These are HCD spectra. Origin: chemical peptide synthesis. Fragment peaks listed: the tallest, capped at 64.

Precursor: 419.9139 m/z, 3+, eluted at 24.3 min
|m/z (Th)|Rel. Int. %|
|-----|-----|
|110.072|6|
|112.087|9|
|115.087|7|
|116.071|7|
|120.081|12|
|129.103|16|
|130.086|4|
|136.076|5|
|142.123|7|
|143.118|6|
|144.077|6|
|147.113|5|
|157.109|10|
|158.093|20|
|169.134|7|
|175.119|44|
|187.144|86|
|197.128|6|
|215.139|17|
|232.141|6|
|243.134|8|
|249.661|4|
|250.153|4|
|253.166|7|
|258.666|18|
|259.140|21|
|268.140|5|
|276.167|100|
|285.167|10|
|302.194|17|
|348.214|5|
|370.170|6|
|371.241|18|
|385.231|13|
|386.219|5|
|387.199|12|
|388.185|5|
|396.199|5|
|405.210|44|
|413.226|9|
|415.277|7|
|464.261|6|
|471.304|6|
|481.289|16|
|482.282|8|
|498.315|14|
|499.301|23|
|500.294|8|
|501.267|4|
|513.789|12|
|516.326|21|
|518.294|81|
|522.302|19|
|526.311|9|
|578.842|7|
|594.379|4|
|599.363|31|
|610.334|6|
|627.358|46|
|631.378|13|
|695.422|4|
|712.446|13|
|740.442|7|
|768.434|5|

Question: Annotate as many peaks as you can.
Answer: 112.09 immonium R-NH3; 157.11 y1-H2O; 158.09 y1-NH3; 175.12 y1; 187.14 a2; 197.13 b2-H2O; 215.14 b2; 243.13 internal LE; 250.15 b4^2+; 259.14 y2-NH3; 276.17 y2; 285.17 internal RQ; 371.24 b3; 387.20 y3-H2O; 388.19 y3-NH3; 405.21 y3; 413.23 internal RQQ; 471.30 a4; 481.29 b4-H2O; 499.30 b4; 501.27 y4-NH3; 513.79 y8-NH3^2+; 518.29 y4; 522.30 y8^2+; 526.31 internal IRQQ; 578.84 y9^2+; 599.36 a5; 610.33 b5-NH3; 627.36 b5; 631.38 y5; 712.45 a6; 740.44 b6

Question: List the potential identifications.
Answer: {"TIRQQILETR": "secure, 99%"}

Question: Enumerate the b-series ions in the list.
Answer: b2, b3, b4, b5 and b6.

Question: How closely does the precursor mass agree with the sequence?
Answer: Computed m/z 419.9140, giving -0.2 ppm error.